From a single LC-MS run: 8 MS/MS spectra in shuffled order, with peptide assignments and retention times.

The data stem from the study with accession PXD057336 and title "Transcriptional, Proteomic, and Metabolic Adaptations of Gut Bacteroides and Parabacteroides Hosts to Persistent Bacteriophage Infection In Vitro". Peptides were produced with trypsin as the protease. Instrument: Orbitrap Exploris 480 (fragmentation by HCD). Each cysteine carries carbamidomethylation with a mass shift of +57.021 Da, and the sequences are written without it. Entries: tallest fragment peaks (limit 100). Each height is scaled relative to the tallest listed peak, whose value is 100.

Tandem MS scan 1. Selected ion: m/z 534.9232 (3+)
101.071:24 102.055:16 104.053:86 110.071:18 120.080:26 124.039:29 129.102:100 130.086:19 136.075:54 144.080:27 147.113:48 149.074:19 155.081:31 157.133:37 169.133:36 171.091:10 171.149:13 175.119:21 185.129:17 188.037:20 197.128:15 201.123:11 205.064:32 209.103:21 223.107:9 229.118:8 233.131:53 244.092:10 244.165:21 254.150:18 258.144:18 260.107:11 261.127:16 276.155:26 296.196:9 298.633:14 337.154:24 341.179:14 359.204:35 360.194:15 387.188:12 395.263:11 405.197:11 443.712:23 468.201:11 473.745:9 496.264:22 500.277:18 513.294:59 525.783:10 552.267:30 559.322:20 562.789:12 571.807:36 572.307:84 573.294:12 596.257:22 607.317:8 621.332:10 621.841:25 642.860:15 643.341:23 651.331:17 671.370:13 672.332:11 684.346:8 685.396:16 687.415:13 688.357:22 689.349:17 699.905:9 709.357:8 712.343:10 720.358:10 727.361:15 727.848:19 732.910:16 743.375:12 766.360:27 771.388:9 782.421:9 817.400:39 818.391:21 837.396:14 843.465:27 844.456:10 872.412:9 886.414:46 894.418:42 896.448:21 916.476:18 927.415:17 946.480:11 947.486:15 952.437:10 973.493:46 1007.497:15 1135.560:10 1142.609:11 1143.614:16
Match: MQAHQIGADVFEEK, 0.99
Interpreted peaks: 147.113 [y1], 276.155 [y2], 405.197 [y3], 552.267 [y4], 651.331 [y5], 894.418 [y8], 1007.497 [y9], 1135.560 [y10], 672.332 [y12^2+], 260.107 [b2], 468.201 [b4], 596.257 [b5], 298.633 [b5^2+], 709.357 [b6], 766.360 [b7], 837.396 [b8], 952.437 [b9], 129.102 [y1-H2O], 130.086 [y1-NH3], 258.144 [y2-H2O], 387.188 [y3-H2O], 727.361 [y13-H2O^2+], 727.848 [y13-NH3^2+], 244.092 [int(GAD)], 101.071 [immonium Q], 102.055 [immonium E], 104.053 [immonium M], 110.071 [immonium H], 120.080 [immonium F]
Another precursor seems to contribute: M(ox)IVVPVKEGENIEK (3+), giving 261.127 [b2], 360.194 [b3], 689.349 [y6], 818.391 [y7], 946.480 [y8], 1142.609 [y10]
Recorded at 53.3 min

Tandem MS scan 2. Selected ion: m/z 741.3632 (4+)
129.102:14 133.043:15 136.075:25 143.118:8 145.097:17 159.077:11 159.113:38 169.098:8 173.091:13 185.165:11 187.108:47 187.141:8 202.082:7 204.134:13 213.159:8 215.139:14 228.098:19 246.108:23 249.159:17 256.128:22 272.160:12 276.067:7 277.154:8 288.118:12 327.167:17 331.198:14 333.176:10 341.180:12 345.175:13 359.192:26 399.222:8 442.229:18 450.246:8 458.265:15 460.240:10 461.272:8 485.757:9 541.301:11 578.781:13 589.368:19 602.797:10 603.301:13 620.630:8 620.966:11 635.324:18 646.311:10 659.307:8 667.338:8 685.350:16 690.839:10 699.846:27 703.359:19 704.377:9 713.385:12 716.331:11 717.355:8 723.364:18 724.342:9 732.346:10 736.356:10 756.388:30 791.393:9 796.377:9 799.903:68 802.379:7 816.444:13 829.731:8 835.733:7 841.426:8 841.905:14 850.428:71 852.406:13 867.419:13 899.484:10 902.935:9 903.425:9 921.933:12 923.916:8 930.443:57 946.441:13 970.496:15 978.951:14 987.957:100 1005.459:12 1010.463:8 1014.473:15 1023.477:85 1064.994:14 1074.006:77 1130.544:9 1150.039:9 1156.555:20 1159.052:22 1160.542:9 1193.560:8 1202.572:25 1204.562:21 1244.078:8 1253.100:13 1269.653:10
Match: VSSALTSGLTADCTSLEIGEHEDKKEGK, 0.99
Interpreted peaks: 204.134 [y2], 333.176 [y3], 461.272 [y4], 589.368 [y5], 970.496 [y8], 485.757 [y8^2+], 1156.555 [y10], 578.781 [y10^2+], 1269.653 [y11], 635.324 [y11^2+], 699.846 [y12^2+], 756.388 [y13^2+], 799.903 [y14^2+], 850.428 [y15^2+], 930.443 [y16^2+], 620.630 [y16^3+], 987.957 [y17^2+], 1023.477 [y18^2+], 1074.006 [y19^2+], 716.331 [y19^3+], 1130.544 [y20^2+], 1159.052 [y21^2+], 1202.572 [y22^2+], 1253.100 [y23^2+], 835.733 [y23^3+], 187.108 [b2], 345.175 [b4], 458.265 [b5], 703.359 [b8], 816.444 [b9], 129.102 [y1-H2O], 690.839 [y12-H2O^2+], 791.393 [y14-NH3^2+], 841.426 [y15-H2O^2+], 841.905 [y15-NH3^2+], 921.933 [y16-NH3^2+], 978.951 [y17-H2O^2+], 1014.473 [y18-H2O^2+], 1064.994 [y19-H2O^2+], 1150.039 [y21-H2O^2+], 1193.560 [y22-H2O^2+], 1244.078 [y23-H2O^2+], 169.098 [b2-H2O], 256.128 [b3-H2O], 327.167 [b4-H2O], 541.301 [b6-H2O], 685.350 [b8-H2O], 899.484 [b10-H2O], 159.113 [a2], 145.097 [int(TA-CO)], 159.077 [int(SA)], 173.091 [int(TA)], 215.139 [int(LT)], 228.098 [int(SSA-H2O)], 246.108 [int(SSA)], 272.160 [int(SAL)], 276.067 [int(DC)], 288.118 [int(TAD)], 359.192 [int(SSAL)], 133.043 [immonium C(cam)], 620.966 [y16^3+ M+1]
Recorded at 58.5 min

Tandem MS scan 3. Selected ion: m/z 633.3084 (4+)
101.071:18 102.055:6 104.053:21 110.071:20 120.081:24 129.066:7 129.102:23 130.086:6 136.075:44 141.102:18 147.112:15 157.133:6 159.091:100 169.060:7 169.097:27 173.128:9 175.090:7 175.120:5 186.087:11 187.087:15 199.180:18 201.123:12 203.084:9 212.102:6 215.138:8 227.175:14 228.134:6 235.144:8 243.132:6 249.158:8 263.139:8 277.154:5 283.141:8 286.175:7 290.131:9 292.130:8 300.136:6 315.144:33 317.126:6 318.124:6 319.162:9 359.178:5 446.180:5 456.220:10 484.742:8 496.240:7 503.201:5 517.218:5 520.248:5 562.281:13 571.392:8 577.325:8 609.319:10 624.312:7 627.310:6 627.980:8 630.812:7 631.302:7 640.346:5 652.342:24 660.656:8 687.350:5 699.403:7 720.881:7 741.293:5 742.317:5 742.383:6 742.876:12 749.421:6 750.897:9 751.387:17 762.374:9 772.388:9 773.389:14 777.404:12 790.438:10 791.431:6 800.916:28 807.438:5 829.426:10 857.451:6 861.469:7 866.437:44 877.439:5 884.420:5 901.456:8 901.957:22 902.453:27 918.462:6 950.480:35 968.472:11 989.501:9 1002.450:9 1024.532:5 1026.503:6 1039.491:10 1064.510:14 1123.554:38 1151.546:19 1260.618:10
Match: GAWMANPAMVQIHPTCIPVHGDK, 0.99
Interpreted peaks: 147.112 [y1], 319.162 [y3], 456.220 [y4], 652.342 [y6], 1026.503 [y9], 1123.554 [y10], 562.281 [y10^2+], 1260.618 [y11], 630.812 [y11^2+], 687.350 [y12^2+], 751.387 [y13^2+], 800.916 [y14^2+], 866.437 [y15^2+], 901.957 [y16^2+], 950.480 [y17^2+], 129.066 [b2], 315.144 [b3], 446.180 [b4], 517.218 [b5], 129.102 [y1-H2O], 130.086 [y1-NH3], 742.383 [y13-H2O^2+], 742.876 [y13-NH3^2+], 101.071 [a2], 141.102 [int(PA-CO)], 169.097 [int(PA)], 175.090 [int(MA-CO)], 186.087 [int(AN)], 203.084 [int(MA)], 212.102 [int(NP)], 228.134 [int(VQ)], 283.141 [int(ANP)], 290.131 [int(WM-CO)], 300.136 [int(PAM)], 317.126 [int(MAN)], 318.124 [int(WM)], 640.346 [int(PAMVQI)], 104.053 [immonium M], 110.071 [immonium H], 159.091 [immonium W], 902.453 [y16^2+ M+1]
Recorded at 75.0 min

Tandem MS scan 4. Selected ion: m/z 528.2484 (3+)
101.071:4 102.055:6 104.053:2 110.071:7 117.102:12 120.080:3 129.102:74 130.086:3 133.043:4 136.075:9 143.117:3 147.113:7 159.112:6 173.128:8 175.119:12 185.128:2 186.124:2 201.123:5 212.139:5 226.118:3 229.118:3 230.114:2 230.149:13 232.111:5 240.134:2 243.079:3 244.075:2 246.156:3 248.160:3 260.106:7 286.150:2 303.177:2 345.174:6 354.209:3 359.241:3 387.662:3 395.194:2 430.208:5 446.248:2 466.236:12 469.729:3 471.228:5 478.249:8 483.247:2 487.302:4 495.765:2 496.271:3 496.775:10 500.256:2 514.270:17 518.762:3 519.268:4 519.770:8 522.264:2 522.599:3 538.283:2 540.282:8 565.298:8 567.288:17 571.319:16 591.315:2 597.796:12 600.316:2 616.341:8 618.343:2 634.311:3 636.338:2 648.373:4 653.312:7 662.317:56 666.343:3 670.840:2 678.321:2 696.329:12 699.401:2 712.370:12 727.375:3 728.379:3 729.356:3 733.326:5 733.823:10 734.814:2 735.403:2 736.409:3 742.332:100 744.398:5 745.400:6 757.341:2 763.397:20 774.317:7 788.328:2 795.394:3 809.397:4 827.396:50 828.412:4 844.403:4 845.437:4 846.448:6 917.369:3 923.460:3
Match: VCEDRNIETYQR, 0.99
Interpreted peaks: 175.119 [y1], 303.177 [y2], 466.236 [y3], 567.288 [y4], 696.329 [y5], 923.460 [y7], 540.282 [y8^2+], 597.796 [y9^2+], 662.317 [y10^2+], 742.332 [y11^2+], 260.106 [b2], 774.317 [b6], 387.662 [b6^2+], 286.150 [y2-NH3], 678.321 [y5-H2O], 653.312 [y10-H2O^2+], 733.326 [y11-H2O^2+], 733.823 [y11-NH3^2+], 232.111 [a2], 101.071 [immonium Q], 102.055 [immonium E], 133.043 [immonium C(cam)], 136.075 [immonium Y]
Another precursor seems to contribute: TKDFVAM(ox)TK (2+), giving 147.113 [y1], 230.149 [b2], 248.160 [y2], 345.174 [b3], 395.194 [y3], 565.298 [y5], 591.315 [b5], 712.370 [y6], 827.396 [y7]
Recorded at 38.2 min

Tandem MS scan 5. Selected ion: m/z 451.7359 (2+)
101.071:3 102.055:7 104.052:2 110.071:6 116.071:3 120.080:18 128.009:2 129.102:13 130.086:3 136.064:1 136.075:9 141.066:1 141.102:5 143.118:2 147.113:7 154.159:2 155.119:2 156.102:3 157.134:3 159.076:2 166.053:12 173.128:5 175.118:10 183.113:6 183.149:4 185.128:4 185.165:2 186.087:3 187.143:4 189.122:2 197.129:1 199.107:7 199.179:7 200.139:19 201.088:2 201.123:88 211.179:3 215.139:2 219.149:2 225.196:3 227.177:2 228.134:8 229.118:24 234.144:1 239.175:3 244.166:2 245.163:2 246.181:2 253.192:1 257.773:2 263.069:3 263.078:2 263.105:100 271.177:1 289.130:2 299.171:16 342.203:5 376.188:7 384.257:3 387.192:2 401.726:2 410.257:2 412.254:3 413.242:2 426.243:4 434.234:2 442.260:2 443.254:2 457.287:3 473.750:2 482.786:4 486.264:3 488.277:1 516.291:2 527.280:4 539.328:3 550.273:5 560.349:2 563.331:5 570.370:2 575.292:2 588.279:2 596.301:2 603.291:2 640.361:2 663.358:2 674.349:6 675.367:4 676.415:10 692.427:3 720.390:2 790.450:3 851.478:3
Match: DIIANLPM(ox), 0.99
Interpreted peaks: 166.053 [y1], 263.105 [y2], 376.188 [y3], 674.349 [y6], 229.118 [b2], 342.203 [b3], 413.242 [b4], 527.280 [b5], 640.361 [b6], 102.055 [y1-CH4SO], 199.107 [y2-CH4SO], 720.390 [b7-NH3], 201.123 [a2], 157.134 [int(IA-CO)], 185.128 [int(IA)], 186.087 [int(AN)], 199.179 [int(II-CO)], 200.139 [int(NL-CO)], 227.177 [int(II)], 228.134 [int(NL)], 299.171 [int(IAN)], 412.254 [int(IIAN)], 104.052 [immonium M]
Recorded at 108.0 min

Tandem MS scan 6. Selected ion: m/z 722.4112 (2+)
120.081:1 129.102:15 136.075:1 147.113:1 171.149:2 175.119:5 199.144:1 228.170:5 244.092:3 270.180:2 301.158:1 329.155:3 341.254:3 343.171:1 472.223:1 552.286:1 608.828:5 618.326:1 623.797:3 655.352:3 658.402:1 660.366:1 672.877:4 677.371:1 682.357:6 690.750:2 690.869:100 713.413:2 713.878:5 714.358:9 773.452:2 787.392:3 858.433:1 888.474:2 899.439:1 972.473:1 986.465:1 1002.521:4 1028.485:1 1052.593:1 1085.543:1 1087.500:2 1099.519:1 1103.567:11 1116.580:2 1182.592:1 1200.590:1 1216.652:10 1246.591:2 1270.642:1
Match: VKITNDIELKDR, 0.99
Interpreted peaks: 175.119 [y1], 660.366 [y5], 773.452 [y6], 888.474 [y7], 1002.521 [y8], 1103.567 [y9], 552.286 [y9^2+], 1216.652 [y10], 608.828 [y10^2+], 672.877 [y11^2+], 228.170 [b2], 341.254 [b3]
Another precursor seems to contribute: RGDM(ox)NSPVLVGGAR (2+), giving 329.155 [b3], 986.465 [b9], 1085.543 [b10], 1116.580 [y11]
Recorded at 45.7 min

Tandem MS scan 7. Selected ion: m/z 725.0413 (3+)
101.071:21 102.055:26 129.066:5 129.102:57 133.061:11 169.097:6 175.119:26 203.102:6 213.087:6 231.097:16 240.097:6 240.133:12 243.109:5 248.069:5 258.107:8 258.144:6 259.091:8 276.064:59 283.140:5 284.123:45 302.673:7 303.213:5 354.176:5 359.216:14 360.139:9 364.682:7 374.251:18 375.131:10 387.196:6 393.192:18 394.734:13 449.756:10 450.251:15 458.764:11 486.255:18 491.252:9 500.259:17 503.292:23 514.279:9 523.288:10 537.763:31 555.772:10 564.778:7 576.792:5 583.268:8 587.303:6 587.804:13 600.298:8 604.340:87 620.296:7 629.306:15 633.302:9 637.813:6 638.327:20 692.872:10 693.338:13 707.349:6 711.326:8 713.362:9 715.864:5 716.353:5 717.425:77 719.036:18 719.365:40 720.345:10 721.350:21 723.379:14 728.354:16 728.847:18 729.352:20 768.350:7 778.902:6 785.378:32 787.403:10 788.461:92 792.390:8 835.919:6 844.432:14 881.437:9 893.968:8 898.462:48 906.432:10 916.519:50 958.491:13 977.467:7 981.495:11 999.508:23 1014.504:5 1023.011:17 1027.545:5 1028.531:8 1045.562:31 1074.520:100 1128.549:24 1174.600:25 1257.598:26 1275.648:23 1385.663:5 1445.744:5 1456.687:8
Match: KEEVNQGLTEEQALTEAKR, 0.99
Interpreted peaks: 175.119 [y1], 303.213 [y2], 374.251 [y3], 503.292 [y4], 604.340 [y5], 302.673 [y5^2+], 717.425 [y6], 359.216 [y6^2+], 788.461 [y7], 394.734 [y7^2+], 916.519 [y8], 458.764 [y8^2+], 1045.562 [y9], 523.288 [y9^2+], 1174.600 [y10], 587.804 [y10^2+], 1275.648 [y11], 638.327 [y11^2+], 1445.744 [y13], 723.379 [y13^2+], 787.403 [y14^2+], 844.432 [y15^2+], 893.968 [y16^2+], 958.491 [y17^2+], 1023.011 [y18^2+], 258.144 [b2], 486.255 [b4], 600.298 [b5], 728.354 [b6], 364.682 [b6^2+], 785.378 [b7], 393.192 [b7^2+], 898.462 [b8], 999.508 [b9], 500.259 [b9^2+], 1128.549 [b10], 564.778 [b10^2+], 1257.598 [b11], 629.306 [b11^2+], 1385.663 [b12], 693.338 [b12^2+], 1456.687 [b13], 728.847 [b13^2+], 835.919 [b15^2+], 449.756 [y8-H2O^2+], 450.251 [y8-NH3^2+], 1027.545 [y9-H2O], 1028.531 [y9-NH3], 514.279 [y9-H2O^2+], 778.902 [y14-NH3^2+], 1014.504 [y18-NH3^2+], 240.133 [b2-H2O], 583.268 [b5-NH3], 711.326 [b6-NH3], 768.350 [b7-NH3], 881.437 [b8-NH3], 981.495 [b9-H2O], 491.252 [b9-H2O^2+], 555.772 [b10-H2O^2+], 620.296 [b11-H2O^2+], 719.036 [p-H2O^3+], 719.365 [p-NH3^3+], 203.102 [int(TE-CO)], 213.087 [int(TE-H2O)], 231.097 [int(TE)], 240.097 [int(EQ-H2O)], 243.109 [int(NQ)], 258.107 [int(EQ)], 259.091 [int(EE)], 360.139 [int(TEE)], 101.071 [immonium Q], 102.055 [immonium E], 729.352 [b13^2+ M+1]
Another precursor seems to contribute: DCVPANAPYNAEK (2+), giving 276.064 [b2], 375.131 [b3], 721.350 [y6], 792.390 [y7], 906.432 [y8], 977.467 [y9], 1074.520 [y10]
Recorded at 46.6 min

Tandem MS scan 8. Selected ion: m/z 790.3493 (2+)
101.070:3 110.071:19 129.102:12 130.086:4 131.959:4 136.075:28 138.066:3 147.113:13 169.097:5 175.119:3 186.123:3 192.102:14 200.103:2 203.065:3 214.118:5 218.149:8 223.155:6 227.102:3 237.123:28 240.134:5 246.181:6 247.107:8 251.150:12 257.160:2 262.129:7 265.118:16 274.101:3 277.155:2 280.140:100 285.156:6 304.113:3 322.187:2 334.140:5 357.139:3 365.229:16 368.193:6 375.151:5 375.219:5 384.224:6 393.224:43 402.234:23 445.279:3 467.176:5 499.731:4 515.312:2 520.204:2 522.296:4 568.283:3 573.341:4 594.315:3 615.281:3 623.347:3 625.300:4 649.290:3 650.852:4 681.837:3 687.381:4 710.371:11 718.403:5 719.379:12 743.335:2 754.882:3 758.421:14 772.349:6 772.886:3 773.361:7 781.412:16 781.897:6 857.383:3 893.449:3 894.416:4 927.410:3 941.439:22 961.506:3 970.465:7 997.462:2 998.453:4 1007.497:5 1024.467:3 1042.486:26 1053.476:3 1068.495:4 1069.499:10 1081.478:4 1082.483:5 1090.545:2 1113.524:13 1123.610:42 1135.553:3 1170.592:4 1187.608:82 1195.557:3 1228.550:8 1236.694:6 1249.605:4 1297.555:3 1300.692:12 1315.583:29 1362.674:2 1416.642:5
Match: YTSDATCASTFEVK, 0.99
Interpreted peaks: 147.113 [y1], 246.181 [y2], 375.219 [y3], 522.296 [y4], 710.371 [y6], 781.412 [y7], 941.439 [y8], 1042.486 [y9], 1113.524 [y10], 1228.550 [y11], 1315.583 [y12], 1416.642 [y13], 265.118 [b2], 467.176 [b4], 129.102 [y1-H2O], 130.086 [y1-NH3], 1024.467 [y9-H2O], 649.290 [y12-H2O^2+], 247.107 [b2-H2O], 334.140 [b3-H2O], 520.204 [b5-H2O], 237.123 [a2], 274.101 [int(SDA)], 304.113 [int(TSD)], 375.151 [int(TSDA)], 136.075 [immonium Y]
Another precursor seems to contribute: AAHLPEQM(ox)IQNIAK (2+), giving 218.149 [y2], 280.140 [b3], 393.224 [b4], 445.279 [y4], 894.416 [b8], 961.506 [y8], 1007.497 [b9], 1135.553 [b10], 1187.608 [y10], 1249.605 [b11], 1300.692 [y11], 1362.674 [b12]
Recorded at 54.3 min